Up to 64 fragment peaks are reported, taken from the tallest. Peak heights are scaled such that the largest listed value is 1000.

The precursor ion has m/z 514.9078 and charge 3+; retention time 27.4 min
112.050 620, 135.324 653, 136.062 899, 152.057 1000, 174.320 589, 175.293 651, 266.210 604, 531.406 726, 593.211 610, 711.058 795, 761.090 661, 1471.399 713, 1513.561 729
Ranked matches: {"[+42.0106]-MESGDEAAIERHR": 0.60}
Neutral mass: 1541.702 Da
Peak assignments: no ion series assigned

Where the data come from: Species in the dataset: Escherichia coli and Homo sapiens. The sample: strain: HEK-293; material: cells; method: Q Exactive, data-dependent HCD, unlabeled. Digestion was done with trypsin. Fragmentation by HCD.